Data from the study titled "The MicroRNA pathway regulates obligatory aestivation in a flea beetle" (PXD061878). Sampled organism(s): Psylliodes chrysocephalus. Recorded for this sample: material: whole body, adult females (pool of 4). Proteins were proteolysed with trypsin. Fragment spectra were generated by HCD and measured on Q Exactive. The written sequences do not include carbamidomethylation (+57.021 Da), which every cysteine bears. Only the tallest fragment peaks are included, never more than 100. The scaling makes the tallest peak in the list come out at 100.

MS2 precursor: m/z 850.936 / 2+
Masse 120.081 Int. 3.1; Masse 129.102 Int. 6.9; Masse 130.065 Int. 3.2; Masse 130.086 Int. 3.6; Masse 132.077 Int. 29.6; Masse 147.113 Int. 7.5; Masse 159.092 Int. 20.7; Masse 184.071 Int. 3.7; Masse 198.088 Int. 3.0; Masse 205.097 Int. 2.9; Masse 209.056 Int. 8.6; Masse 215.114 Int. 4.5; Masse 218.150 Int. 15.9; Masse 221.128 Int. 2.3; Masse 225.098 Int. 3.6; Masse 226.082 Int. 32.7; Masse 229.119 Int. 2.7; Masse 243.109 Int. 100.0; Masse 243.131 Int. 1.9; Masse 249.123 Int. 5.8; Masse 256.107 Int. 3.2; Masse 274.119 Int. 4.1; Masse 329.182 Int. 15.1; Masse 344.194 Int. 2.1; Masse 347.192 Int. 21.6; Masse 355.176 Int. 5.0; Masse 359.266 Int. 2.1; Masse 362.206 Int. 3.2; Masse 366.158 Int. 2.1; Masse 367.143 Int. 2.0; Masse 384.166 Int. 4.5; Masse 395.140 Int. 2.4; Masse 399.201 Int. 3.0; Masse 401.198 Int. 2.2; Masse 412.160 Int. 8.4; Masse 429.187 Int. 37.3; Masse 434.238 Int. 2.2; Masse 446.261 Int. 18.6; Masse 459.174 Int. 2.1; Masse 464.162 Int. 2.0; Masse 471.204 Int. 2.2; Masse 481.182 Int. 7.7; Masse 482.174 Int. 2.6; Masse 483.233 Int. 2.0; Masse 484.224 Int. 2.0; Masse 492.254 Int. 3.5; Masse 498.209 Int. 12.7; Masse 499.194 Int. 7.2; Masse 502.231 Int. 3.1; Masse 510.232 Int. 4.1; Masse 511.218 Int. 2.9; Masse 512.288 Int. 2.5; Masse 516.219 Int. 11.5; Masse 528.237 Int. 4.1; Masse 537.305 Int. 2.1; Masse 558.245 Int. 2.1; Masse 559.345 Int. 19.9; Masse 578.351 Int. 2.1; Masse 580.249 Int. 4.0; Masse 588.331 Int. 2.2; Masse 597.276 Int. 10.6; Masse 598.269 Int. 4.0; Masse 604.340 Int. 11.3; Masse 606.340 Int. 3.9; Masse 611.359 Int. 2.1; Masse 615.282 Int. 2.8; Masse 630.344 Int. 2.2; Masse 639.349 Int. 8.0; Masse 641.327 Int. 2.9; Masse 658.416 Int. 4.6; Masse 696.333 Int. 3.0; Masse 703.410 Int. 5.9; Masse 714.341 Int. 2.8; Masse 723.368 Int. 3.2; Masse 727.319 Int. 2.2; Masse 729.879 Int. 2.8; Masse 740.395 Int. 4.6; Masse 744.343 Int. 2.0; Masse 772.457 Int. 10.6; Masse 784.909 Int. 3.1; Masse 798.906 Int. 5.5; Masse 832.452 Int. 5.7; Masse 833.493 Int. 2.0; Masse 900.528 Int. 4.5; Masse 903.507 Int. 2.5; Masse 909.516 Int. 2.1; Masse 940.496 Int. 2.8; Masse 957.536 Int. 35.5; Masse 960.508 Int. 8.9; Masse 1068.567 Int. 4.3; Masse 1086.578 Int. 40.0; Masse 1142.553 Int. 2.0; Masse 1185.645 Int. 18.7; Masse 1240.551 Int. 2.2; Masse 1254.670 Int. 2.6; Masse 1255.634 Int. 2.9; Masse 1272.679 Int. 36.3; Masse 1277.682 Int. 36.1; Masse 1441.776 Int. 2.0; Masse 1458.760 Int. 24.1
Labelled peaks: y1 = 147.11 | y2 = 218.15 | y3 = 347.19 | y4 = 446.26 | y5 = 559.35 | y6 = 658.42 | y7 = 772.46 | y9 = 957.54 | y10 = 1086.58 | y11 = 1185.65 | y12 = 1272.68 | y13 = 1458.76 | y13++ = 729.88 | b2 = 243.11 | b3 = 429.19 | b4 = 516.22 | b5 = 615.28 | y1-H2O = 129.10 | y1-NH3 = 130.09 | y3-H2O = 329.18 | y10-H2O = 1068.57 | y12-H2O = 1254.67 | y14-H2O++ = 784.91 | b2-H2O = 225.10 | b2-NH3 = 226.08 | b3-NH3 = 412.16 | b4-H2O = 498.21 | b4-NH3 = 499.19 | b5-H2O = 597.28 | a2 = 215.11 | int VE = 229.12 | int WS-H2O = 256.11 | int WS = 274.12 | int GQNV = 399.20 | int WSVE = 502.23 | imm(W) = 159.09
Potential peptides:
* NQWSVEGQNVLVEAK (99%)
Mods: none
Chemical formula: C74H117N21O25
Theoretical neutral mass: 1699.8529 Da
Matched intensity: 67%
Cleavages seen: 12 of 14
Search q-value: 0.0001
Protein: ATP synthase subunit b (PSYICH_LOCUS5346, A0A9P0CQM4)
Position in protein: 158-172
Protein's organism: Psylliodes chrysocephalus
Measured neutral mass: 1699.857 Da
Order not fixed by the main ion series: N1-Q2, G7-Q8